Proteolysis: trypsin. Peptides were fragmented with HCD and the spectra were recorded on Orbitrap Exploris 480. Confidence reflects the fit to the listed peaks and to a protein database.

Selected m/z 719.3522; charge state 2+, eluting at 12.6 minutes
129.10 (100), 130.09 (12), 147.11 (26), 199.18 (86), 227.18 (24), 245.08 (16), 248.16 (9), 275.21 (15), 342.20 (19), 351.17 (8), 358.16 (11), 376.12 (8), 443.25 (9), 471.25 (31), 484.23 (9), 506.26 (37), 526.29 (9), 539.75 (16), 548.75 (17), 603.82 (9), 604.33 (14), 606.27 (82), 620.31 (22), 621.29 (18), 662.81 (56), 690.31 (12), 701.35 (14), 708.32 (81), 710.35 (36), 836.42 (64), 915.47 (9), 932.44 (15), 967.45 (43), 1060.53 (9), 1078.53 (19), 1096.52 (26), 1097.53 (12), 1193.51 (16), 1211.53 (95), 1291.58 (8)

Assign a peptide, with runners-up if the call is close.
LIDEMKSDGGSGTK (0.99)

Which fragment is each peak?
129.10: y1-H2O
1211.53: y12
199.18: a2
606.27: y12^2
708.32: y8
836.42: y9
662.81: y13^2
967.45: y10
506.26: y6
471.25: b4
147.11: y1
227.18: b2
342.20: b3
621.29: y7
548.75: y11^2
1193.51: y12-H2O
539.75: y11-H2O^2
245.08: int(DE)
932.44: b8
130.09: y1-NH3
690.31: y8-H2O
358.16: int(IDE)
443.25: a4
484.23: y10^2
248.16: y2
376.12: int(DEM)
1291.58: b13

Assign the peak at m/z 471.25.
Ion: b4. m/z: 471.25. Corresponds to the first 4 residues (LIDE), charge 1+.

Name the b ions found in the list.
b2, b3, b4, b8 and b13.

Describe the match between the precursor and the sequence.
Theoretical m/z = 719.3481, thus error = +5.7 ppm.